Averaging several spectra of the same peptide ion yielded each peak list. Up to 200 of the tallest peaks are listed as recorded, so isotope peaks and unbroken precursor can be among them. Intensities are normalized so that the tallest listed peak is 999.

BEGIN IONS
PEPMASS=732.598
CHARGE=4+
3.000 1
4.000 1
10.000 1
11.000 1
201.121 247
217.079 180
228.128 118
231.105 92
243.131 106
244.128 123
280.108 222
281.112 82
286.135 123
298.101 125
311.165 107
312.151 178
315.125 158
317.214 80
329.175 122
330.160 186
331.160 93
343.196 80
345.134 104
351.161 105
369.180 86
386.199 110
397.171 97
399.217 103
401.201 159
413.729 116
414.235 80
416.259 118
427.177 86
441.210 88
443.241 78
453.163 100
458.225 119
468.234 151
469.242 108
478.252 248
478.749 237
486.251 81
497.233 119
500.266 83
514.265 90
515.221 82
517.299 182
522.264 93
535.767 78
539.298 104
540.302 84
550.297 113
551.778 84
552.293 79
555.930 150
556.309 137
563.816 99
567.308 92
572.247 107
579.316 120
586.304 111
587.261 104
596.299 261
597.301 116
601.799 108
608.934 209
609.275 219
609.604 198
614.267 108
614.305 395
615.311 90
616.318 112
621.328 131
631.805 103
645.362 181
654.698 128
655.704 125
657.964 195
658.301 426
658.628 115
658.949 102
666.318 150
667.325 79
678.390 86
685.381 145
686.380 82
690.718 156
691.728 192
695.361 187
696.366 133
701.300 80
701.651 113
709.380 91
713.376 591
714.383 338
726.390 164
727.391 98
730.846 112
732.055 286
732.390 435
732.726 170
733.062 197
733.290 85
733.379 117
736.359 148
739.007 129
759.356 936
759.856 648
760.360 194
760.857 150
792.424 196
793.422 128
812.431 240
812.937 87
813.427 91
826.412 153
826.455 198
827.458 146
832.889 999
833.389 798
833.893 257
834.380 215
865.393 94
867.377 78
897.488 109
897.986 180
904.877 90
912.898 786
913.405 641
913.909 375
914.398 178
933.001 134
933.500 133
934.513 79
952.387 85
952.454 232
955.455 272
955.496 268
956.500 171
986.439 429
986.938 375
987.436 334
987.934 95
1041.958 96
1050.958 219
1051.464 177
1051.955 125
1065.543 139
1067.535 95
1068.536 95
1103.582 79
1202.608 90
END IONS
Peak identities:
201.12	b2
286.14	int(VQ(+0.98)G)
312.15	int(TVQ(+0.98)-H2O)
330.16	int(TVQ(+0.98))
331.16	int(TVQ(+0.98)) isotope
343.20	int(QTL)
399.22	int(GEVI)
416.26	y3
453.16	int(GEEH)
468.23	b5-H2O
486.25	b5
517.30	y4
601.80	y9++
608.93	y14+++
609.28	y14+++ isotope
609.60	y14+++ 2nd isotope
645.36	y5
657.96	y15+++
658.30	y15+++ isotope
658.63	y15+++ 2nd isotope
666.32	y10++
730.85	y11++
759.36	y12++
759.86	y12++ isotope
760.36	y12++ 2nd isotope
760.86	y12++ 3rd isotope
792.42	y6
793.42	y6 isotope
832.89	y13++
833.39	y13++ isotope
833.89	y13++ 2nd isotope
912.90	y14++
913.41	y14++ isotope
913.91	y14++ 2nd isotope
914.40	y14++ 3rd isotope
952.45	y7
986.44	y15++
986.94	y15++ isotope
987.44	y15++ 2nd isotope
987.93	y15++ 3rd isotope
1041.96	y16-H2O++
1050.96	y16++
1051.46	y16++ isotope
1051.96	y16++ 2nd isotope
1065.54	y8
1202.61	y9
Best match: VTVQ(+0.98)GEVIEFC(+57.02)FGEEHLC(+57.02)FQTLQR (99%)
Modified residues: deamidation on Q4, carbamidomethylation on C11 and carbamidomethylation on C18
Elemental formula: C129H195N33O41S2
Calculated mass: 2926.3630 Da
Matched intensity: 46%
From protein: Phosphoenolpyruvate carboxylase 1 (PEP1, P04711)
Position in protein: 670-693
Species: Zea mays
Residues the ladder does not order: V1-T2, V3-G5, E6-I8, L22-R24

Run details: Derived from Zea mays. Which fragmentation method? CID.